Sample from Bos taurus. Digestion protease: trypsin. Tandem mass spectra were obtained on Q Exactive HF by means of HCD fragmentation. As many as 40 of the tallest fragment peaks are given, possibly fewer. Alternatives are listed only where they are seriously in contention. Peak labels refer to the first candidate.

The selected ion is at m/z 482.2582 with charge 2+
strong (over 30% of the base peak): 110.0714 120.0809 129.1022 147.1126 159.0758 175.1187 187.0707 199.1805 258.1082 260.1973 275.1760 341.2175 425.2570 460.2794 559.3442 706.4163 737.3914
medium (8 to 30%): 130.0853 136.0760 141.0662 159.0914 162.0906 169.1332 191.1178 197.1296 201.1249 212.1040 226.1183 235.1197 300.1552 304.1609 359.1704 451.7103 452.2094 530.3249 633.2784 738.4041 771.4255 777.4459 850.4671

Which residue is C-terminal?
Lysine, symbol K.

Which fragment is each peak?
147.1126 = y1 | 260.1973 = y2 | 460.2794 = y4 | 559.3442 = y5 | 706.4163 = y6 | 777.4459 = y7 | 187.0707 = b2 | 258.1082 = b3 | 129.1022 = y1-18 | 130.0853 = y1-17 | 159.0758 = a2 | 300.1552 = int. VAE | 120.0809 = imm. F

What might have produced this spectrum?
AN(deam)AFVAELK
Est. probability: 0.98

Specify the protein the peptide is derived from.
Malate dehydrogenase, mitochondrial (MDH2, Q32LG3), residues 177 to 185.

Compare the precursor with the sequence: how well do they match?
The calculated value is m/z 482.2609, and the resulting error is -5.7 ppm.

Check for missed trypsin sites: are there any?
Count: 0.

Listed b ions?
b2 and b3.